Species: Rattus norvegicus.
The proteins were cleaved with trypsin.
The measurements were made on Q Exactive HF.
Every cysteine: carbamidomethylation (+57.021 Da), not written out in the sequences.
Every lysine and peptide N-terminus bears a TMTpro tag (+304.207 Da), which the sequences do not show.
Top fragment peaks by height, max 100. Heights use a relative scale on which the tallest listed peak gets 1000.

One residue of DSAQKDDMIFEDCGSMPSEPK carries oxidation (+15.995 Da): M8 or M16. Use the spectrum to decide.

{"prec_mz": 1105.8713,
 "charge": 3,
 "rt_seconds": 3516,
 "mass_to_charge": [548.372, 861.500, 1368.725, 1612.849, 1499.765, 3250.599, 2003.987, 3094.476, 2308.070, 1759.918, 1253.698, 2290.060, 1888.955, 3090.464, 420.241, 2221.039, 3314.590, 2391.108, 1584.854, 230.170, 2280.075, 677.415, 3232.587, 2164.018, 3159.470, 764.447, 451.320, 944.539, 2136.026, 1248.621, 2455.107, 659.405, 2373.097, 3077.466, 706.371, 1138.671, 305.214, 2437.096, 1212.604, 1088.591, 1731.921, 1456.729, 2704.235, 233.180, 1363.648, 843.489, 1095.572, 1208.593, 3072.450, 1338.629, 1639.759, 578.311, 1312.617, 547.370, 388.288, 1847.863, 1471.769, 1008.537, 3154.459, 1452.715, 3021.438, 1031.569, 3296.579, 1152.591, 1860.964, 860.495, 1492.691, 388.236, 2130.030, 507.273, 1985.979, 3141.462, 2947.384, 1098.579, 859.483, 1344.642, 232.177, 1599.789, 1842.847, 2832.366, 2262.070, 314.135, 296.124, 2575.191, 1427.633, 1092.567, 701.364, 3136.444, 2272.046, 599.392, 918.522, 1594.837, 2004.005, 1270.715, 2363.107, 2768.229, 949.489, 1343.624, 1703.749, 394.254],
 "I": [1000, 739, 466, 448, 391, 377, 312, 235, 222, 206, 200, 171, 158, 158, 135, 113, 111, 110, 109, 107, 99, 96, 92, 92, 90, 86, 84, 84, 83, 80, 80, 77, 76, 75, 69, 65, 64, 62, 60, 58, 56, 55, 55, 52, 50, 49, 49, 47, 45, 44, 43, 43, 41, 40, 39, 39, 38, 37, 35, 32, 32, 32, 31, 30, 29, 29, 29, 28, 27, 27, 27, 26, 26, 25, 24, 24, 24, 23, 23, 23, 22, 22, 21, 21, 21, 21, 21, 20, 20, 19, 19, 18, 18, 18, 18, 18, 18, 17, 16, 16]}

With the modification on M16 there is a fit to b8 at 1499.765, b9 at 1612.849 and b12 at 2003.987; with it on M8 there is not. Assigned site M16: DSAQKDDMIFEDCGSM(ox)PSEPK.

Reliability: 0.99
Ions assigned:
451.320: y1 +K
548.372: y2 +P
677.415: y3 +E
764.447: y4 +S
861.500: y5 +P
1008.537: y6 +M(ox)
1095.572: y7 +S
1152.591: y8 +G
1312.617: y9 +C
1427.633: y10 +D
1703.749: y12 +FE
420.241: b1 +D
507.273: b2 +S
578.311: b3 +A
706.371: b4 +Q
1138.671: b5 +K
1253.698: b6 +D
1368.725: b7 +D
1499.765: b8 +M
1612.849: b9 +I
1759.918: b10 +F
1888.955: b11 +E
2003.987: b12 +D
2164.018: b13 +C
2221.039: b14 +G
2308.070: b15 +S
2455.107: b16 +M(ox)
2768.229: b19 +PSE
659.405: y3-H2O
843.489: y5-H2O
944.539: y6-CH4SO
1031.569: y7-CH4SO
1088.591: y8-CH4SO
1248.621: y9-CH4SO
1363.648: y10-CH4SO
1492.691: y11-CH4SO
1639.759: y12-CH4SO
2832.366: y20-CH4SO
1594.837: b9-H2O
1985.979: b12-H2O
2290.060: b15-H2O
2391.108: b16-CH4SO
2437.096: b16-H2O
2575.191: b18-CH4SO
2704.235: b19-CH4SO
1471.769: a8
1584.854: a9
1731.921: a10
1860.964: a11
2136.026: a13
2280.075: a15
296.124: int PSE-H2O
314.135: int PSE
305.214: intact tag